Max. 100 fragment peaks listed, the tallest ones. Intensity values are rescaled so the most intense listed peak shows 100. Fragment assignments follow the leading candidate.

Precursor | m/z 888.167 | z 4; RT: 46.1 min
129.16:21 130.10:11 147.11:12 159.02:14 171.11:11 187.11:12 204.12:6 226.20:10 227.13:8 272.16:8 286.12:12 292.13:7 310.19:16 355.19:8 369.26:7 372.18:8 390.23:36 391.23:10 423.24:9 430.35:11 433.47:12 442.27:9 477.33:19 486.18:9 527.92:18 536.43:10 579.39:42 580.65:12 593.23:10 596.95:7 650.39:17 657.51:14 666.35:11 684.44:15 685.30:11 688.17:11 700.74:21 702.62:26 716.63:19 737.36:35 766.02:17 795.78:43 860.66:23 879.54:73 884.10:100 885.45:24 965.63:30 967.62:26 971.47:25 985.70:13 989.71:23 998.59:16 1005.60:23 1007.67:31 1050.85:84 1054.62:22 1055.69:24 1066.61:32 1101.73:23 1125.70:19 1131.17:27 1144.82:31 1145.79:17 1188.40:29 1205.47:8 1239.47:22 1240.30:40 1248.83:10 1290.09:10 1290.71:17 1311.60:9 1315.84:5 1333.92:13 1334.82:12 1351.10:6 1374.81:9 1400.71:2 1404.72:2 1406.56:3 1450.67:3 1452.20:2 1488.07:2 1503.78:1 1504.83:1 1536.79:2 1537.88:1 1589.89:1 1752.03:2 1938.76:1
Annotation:
mz,ion
129.16,a1 or y1-18
147.11,y1
272.16,b2
292.13,y2-18
310.19,y2
369.26,b7^2+
390.23,y6^2+
423.24,y3
430.35,b4
486.18,b9^2+
527.92,y9^2+ or b10-18^2+
536.43,y4
593.23,b5
650.39,y5 or b6
700.74,y19^3+
737.36,b7
860.66,y24^3+
884.10,precursor-18^4+
967.62,y8
971.47,b9
998.59,b19-18^2+
1005.60,b29^3+
1007.67,b19^2+
1050.85,y19^2+
1054.62,y9
1125.70,y10
1144.82,y21^2+
1188.40,y22^2+
1239.47,y23^2+ or b24-18^2+
1248.83,b24^2+
1290.09,y24^2+
1311.60,y12
1333.92,y25^2+
1536.79,y14
1537.88,y14 M+1
Top candidate: RDSAYGSFSTCSSTPDHTLPKADASSTENILYK - 0.99
Mods: none
Molecular formula: C151H233N41O56S
Explained intensity: 49%
Organism: Mus musculus
Order not shown by the fragments: R1-D2, S3-A4, G6-S7, T10-C11, S13-T14, P15-L19, P20-K21, A22-D23, S26-T27, E28-N29

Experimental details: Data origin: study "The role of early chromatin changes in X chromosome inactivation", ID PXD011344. Taxon: Mus musculus. Conditions of this sample: strain: TX1072 female embryonic stem cell line or derived clone; material: embryonic stem cell nuclear extract; extract: anti-FLAG immunoprecipitation, on-bead digest. Proteins were cut into peptides with trypsin. Instrument: Orbitrap Fusion (fragmentation by HCD). Low-resolution MS/MS; allow 0.5 m/z on fragment masses.